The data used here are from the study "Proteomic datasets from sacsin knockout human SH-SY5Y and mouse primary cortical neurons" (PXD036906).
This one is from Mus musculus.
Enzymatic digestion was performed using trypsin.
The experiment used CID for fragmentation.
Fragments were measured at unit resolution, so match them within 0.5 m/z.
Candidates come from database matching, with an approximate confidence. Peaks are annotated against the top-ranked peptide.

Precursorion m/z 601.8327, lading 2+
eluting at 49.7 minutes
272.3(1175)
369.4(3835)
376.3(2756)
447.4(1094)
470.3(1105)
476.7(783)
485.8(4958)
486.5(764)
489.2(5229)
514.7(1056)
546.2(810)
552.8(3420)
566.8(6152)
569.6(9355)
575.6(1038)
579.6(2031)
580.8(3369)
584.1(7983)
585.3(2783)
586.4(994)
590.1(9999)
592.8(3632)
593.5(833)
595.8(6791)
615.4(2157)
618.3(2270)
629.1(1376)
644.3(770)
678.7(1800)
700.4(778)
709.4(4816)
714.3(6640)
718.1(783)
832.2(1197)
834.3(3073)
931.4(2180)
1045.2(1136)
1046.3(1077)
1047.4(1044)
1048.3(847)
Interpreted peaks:
- 272.3: y2
- 489.2: b3
- 592.8: precursor-H2O^2
- 618.3: b4
- 714.3: y6
- 832.2: b6
- 931.4: b7
Top candidate: (tmt)-GSDELTVPR
Confidence in the match: 95%
Chemical formula: C48[13C]4H88N13[15N]O18 | Intensity explained: 20% | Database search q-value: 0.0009 | From protein: SRC kinase signaling inhibitor 1 (Srcin1, Q9QWI6) | Protein positions: 1053-1061 | Residues the ladder does not order: G1-D3, L5-T6, P8-R9